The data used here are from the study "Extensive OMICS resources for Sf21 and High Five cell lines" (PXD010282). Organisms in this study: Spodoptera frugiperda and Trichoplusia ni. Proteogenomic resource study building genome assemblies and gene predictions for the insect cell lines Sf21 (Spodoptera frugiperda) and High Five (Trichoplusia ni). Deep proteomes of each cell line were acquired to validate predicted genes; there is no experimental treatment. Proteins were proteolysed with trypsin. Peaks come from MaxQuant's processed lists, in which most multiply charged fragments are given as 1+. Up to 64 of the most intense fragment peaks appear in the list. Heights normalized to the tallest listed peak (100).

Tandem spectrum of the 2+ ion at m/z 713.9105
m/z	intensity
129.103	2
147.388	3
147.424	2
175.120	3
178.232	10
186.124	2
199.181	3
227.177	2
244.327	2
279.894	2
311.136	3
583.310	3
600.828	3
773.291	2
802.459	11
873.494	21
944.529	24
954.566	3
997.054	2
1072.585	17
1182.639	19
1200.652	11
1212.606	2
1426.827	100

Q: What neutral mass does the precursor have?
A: Computed: 1425.806 Da. Method: (m/z − 1.00728) × 2.

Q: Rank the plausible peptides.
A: LIQQAAGTNNLKR, probability 99%

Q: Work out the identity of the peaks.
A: precursor = 1426.827; y9 = 944.529; y8 = 873.494; y11-H2O = 1182.639; y10 = 1072.585; y11 = 1200.652; y7 = 802.459; a2 = 199.181; y11++ = 600.828; y1 = 175.120; b2 = 227.177

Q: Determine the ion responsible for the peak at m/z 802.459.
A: The ion at m/z 802.459 is y7, corresponding to the last 7 residues (GTNNLKR), charge 1+.

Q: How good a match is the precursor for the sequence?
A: m/z calculated: 713.9099. Resulting error: +0.9 ppm.